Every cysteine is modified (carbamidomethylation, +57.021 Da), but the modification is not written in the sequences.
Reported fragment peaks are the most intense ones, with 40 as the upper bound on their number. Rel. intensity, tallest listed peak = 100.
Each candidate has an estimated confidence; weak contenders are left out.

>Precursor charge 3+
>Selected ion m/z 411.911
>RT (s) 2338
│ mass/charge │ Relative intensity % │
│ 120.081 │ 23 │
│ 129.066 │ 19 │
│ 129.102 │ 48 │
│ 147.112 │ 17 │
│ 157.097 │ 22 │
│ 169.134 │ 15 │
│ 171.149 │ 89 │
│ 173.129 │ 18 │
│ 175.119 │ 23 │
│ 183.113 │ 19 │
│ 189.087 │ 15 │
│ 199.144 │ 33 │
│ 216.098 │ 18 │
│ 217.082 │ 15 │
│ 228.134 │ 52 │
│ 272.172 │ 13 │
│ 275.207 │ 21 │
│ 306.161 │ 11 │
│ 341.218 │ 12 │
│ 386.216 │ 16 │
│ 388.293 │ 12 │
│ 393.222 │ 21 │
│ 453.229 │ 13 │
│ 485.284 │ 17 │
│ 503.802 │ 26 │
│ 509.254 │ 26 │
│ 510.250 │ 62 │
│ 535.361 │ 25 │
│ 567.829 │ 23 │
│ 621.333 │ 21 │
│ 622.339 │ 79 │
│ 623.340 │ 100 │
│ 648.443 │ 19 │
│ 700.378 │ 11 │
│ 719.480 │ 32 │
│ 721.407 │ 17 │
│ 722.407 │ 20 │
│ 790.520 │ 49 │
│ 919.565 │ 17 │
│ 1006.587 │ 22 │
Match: VGASEAALFLKK
Match probability: 0.99
Modifications: none | Molecular formula: C57H96N14O16 | Explained intensity: 38% | Bonds covered: 11 of 11 | Measured neutral mass: 1232.711 Da | Residues the ladder does not order: none
What each peak is: 120.081: imm F, 129.102: a2, 147.112: y1, 157.097: b2, 216.098: internal GAS, 228.134: b3, 275.207: y2, 388.293: y3, 503.802: y9^2, 535.361: y4, 567.829: y11^2, 648.443: y5, 719.480: y6, 790.520: y7, 919.565: y8, 1006.587: y9

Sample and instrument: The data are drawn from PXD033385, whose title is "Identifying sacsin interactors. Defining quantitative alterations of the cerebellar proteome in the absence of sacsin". Species in the dataset: Homo sapiens and Mus musculus. Sample details: strain: C57BL/6; material: cerebellum; genotype: wild type; extract: whole tissue lysate (8 M urea); method: Orbitrap Exploris 480. The protein sample was treated with trypsin for digestion. Ion dissociation was performed by HCD.